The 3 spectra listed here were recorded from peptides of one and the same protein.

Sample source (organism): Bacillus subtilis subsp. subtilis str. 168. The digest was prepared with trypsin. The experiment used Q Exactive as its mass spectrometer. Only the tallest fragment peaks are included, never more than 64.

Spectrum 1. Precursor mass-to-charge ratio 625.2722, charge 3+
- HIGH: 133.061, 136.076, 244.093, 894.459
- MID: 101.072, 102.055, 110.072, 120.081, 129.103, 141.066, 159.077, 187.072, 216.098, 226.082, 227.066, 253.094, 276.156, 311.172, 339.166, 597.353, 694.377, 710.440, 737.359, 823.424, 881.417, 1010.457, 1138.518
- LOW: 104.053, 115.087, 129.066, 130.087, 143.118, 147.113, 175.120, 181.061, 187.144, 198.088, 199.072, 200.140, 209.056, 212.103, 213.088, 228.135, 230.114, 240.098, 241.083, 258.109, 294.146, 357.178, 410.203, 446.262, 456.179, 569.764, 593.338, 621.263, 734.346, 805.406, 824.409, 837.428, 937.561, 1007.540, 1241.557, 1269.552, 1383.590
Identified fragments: y1 (133.061); y2-H2O (244.093); imm Y (136.076); imm F (120.081); b9 (1138.518); b8 (1010.457); imm Q (101.072); b7 (881.417); b2 (187.072); imm E (102.055); a2 (159.077); imm M (104.053); b6 (734.346); b10 (1269.552); a10 (1241.557); b5 (621.263); b11 (1383.590); b9 2+ (569.764)
ID: ADYDRLFEQMNTQEN
Reliability: very strong, 99%

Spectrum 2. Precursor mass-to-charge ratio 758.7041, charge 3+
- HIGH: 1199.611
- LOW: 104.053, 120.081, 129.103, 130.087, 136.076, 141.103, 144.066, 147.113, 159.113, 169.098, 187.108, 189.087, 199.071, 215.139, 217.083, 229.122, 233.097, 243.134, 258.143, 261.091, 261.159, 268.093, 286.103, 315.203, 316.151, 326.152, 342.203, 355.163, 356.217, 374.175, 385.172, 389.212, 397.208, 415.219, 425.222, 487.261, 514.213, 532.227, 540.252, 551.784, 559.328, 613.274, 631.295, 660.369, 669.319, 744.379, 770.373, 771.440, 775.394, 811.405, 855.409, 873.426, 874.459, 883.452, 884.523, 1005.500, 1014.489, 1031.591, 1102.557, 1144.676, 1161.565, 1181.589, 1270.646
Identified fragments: y11 (1199.611); y10 (1102.557); EM internal (261.091); IEM internal (374.175); b3-H2O (286.103); IE internal (243.134); y11-H2O (1181.589); imm M (104.053); y6 (660.369); y10 2+ (551.784); y7 (775.394); y8 (874.459); y1 (147.113); a2 (189.087); b6 (631.295); b5 (532.227); b4-H2O (385.172); IE-CO internal (215.139); b2 (217.083); y9 (1005.500); y1-H2O (129.103); PPMVD internal (540.252); b8 (873.426); y3 (389.212); EM-CO internal (233.097); b2-H2O (199.071); SVE internal (316.151); b7 (744.379); b5-H2O (514.213); PPM internal (326.152); PPMV internal (425.222); SV internal (187.108); SVEV internal (415.219); b8-H2O (855.409); EVI internal (342.203); AP internal (169.098); y12 (1270.646); AP-CO internal (141.103); y1-NH3 (130.087); y2-NH3 (258.143); SV-CO internal (159.113)
ID: DTSVEVIEMAPPMVDTGLNQK
Reliability: very strong, 99%

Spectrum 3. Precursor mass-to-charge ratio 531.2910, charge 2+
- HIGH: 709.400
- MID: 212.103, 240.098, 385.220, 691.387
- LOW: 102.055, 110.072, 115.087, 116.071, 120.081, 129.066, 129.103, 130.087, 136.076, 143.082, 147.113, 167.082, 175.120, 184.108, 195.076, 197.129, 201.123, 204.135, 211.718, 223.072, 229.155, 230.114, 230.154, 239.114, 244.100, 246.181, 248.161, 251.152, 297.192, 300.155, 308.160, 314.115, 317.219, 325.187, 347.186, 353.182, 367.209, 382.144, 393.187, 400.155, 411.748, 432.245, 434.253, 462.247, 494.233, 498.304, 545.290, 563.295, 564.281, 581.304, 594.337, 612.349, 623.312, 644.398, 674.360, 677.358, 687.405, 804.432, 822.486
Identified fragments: y6 (709.400); b2 (240.098); y6-H2O (691.387); a2 (212.103); y3 (385.220); a3 (325.187); y1-H2O (129.103); y1 (147.113); y5 (612.349); PNIH internal (462.247); y2 (248.161); y3-H2O (367.209); b3 (353.182); y4 (498.304); imm H (110.072); y1-NH3 (130.087); PNIHT internal (563.295); HT internal (239.114); y2-H2O (230.154); y7 2+ (411.748); y7 (822.486); IH internal (251.152); b5 (564.281); y5-H2O (594.337); b2-NH3 (223.072); b6 (677.358)
ID: [Gln->pyro-Glu]-QQLPNIHTK
Reliability: very strong, 99%

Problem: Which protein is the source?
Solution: Uncharacterized oxidoreductase DltE (dltE, P39577).

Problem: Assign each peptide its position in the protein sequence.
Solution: QQLPNIHTK (47-55), DTSVEVIEMAPPMVDTGLNQK (172-192), ADYDRLFEQMNTQEN (238-252).

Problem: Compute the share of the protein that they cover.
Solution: Coverage = 45/252 residues = 18%.